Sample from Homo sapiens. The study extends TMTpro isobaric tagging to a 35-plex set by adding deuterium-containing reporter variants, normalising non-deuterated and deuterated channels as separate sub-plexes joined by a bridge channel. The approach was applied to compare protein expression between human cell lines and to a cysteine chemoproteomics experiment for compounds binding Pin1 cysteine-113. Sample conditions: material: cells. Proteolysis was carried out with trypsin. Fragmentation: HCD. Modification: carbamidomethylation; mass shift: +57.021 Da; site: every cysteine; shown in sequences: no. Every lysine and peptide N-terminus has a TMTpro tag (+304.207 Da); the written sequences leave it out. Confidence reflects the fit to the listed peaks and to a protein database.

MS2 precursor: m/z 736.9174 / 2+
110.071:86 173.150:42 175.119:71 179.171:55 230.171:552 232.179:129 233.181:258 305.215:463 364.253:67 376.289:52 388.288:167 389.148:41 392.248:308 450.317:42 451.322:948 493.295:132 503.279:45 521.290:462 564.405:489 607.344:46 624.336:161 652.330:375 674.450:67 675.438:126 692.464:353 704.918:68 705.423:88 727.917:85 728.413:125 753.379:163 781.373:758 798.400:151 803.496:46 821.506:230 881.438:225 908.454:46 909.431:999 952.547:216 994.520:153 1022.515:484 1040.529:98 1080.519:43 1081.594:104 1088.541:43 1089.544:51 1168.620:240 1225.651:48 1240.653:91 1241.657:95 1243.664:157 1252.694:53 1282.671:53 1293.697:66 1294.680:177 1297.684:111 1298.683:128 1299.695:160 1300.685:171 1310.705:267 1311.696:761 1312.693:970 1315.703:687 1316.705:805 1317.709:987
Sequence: SEMEQLK (prob. 99%)
Modifications: only the fixed ones
Elemental formula: C51[13C]14H111N11[15N]4O20S
Mass error: +0.1 ppm
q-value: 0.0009
Fragment assignments:
  909.431 b5
  451.322 y1
  781.373 b4
  564.405 y2
  1022.515 b6
  305.215 tag ion
  521.290 b2
  652.330 b3
  692.464 y3
  392.248 b1
  821.506 y4
  881.438 a5
  952.547 y5
  753.379 a4
  624.336 a3
  994.520 a6
  493.295 a2
  675.438 y3-NH3
  728.413 p-H2O(2+) iso1
  1081.594 y6
  727.917 p-H2O(2+)
  364.253 a1
  674.450 y3-H2O
  803.496 y4-H2O
  503.279 b2-H2O
  389.148 internal MEQ